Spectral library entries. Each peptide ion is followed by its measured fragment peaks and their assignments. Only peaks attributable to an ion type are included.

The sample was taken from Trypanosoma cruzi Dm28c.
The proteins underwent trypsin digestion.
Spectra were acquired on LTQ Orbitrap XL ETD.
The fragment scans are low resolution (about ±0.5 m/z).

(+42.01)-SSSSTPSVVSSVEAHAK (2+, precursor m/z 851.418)
286.2	4	b3-H2O
337.1	6	y3-H2O
355.1	18	y3
373.2	9	b4-H2O
426.2	7	y4
474.2	23	b5-H2O
492.3	4	b5
555.3	8	y5
605.8	25	y12²⁺
654.3	5	y6
656.6	15	y13²⁺
723.4	6	y7-H2O
741.5	14	y7
742.5	5	y7 isotope
787.1	9	y16²⁺
810.5	6	y8-H2O
828.4	6	y8
927.5	52	y9
928.5	24	y9 isotope
961.5	13	b10
962.4	9	b10 isotope
1026.5	10	y10
1027.6	4	y10 isotope
1031.5	4	b11-NH3
1113.6	9	y11
1192.6	4	y12-H2O
1210.6	100	y12
1211.6	62	y12 isotope
1311.6	7	y13
1312.7	4	y13 isotope
Certainty: high